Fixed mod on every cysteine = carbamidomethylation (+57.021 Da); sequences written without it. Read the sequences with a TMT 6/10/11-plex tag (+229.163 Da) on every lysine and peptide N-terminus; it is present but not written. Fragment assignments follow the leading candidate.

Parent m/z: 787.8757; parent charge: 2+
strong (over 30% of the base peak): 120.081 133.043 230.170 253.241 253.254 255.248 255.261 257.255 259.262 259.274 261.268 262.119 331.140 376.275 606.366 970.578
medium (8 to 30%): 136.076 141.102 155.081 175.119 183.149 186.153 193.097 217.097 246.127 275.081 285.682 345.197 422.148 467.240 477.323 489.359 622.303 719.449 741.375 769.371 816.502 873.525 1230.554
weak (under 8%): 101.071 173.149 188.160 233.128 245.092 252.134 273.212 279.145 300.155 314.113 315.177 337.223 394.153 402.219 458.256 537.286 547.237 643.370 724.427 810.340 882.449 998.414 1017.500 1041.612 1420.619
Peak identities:
175.119: y1
1230.554: y10
345.197: b1
402.219: b2
622.303: b4
769.371: b5
882.449: b6
537.286: a3
741.375: a5
101.071: Imm-Q
120.081: Imm-F
133.043: Imm-C(cam)
136.076: Imm-Y
230.170: tag ion
First choice: DGYGFIQCTER 90%
Mods: only the fixed ones; Molecular formula: C65[13C]4H104N17[15N]O22S; Calculated monoisotopic mass: 1573.7398 Da; Explained intensity: 20%; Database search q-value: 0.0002; Protein match: Cold shock domain-containing protein E1 (MGAL_10B094107, A0A8B6H2M8); Residues: 380-390; Precursor neutral mass: 1573.737 Da; Residues whose order the peaks leave open: Y3-G4, Q7-E10

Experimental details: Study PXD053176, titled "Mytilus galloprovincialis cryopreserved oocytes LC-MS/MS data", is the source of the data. Source species: Mytilus galloprovincialis. The sample: material: oocytes; multiplexed conditions: seawater control, DMSO 1.5 M, ethylene glycol 1.5 M, each cryoprotectant with flash freezing or monitored slow freezing; fraction: 3. Proteolysis was carried out with trypsin. For these measurements the instrument was LTQ Orbitrap Elite.